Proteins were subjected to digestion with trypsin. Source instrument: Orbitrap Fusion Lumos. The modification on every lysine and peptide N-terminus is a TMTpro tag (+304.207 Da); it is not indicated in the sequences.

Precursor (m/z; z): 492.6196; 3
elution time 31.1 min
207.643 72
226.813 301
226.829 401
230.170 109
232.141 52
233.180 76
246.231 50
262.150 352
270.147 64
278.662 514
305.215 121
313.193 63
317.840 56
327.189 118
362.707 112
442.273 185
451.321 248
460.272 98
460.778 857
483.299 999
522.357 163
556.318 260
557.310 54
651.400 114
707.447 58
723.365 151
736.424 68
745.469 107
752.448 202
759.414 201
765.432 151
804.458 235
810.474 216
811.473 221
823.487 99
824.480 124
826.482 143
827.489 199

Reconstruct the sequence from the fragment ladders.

The uncharged mass of the precursor at m/z 492.6196 (3+) is 1474.837 Da.

Series: y; read from: C-terminus; start: water plus a proton (19.018):
y1 451.321: +432.303 = K(+304.21)
y2 522.357: +71.036 = A
y3 651.400: +129.043 = tentatively E
y4 752.448: +101.048 = T
y5 823.487: +71.039 = A
Remaining mass between the last y ion and MH+: 652.36 = a stretch that the mass alone does not identify

b series (read from the N-terminus; start 1.007, a proton):
b1 442.273: +441.266 = H with the terminal +304.21
b2 556.318: +114.045 = N

From b 556.318, y 823.487 and the neutral mass: 97.05 = P

What the steps support is HNPAT[129.043 Da]AK; they leave the rest open.

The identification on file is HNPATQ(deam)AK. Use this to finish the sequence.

129.043 = Q(deam) (calculated 129.043)
Calculated mass 1474.839 Da; observed 1474.837 Da.

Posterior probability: 99%
Labelled peaks:
b2-17^2+: 270.147
b2^2+: 278.662
tag ion: 305.215
b3^2+: 327.189
b4^2+: 362.707
b1: 442.273
y1: 451.321
y6^2+: 460.778
y2: 522.357
b2: 556.318
y3: 651.400
y4: 752.448
y5: 823.487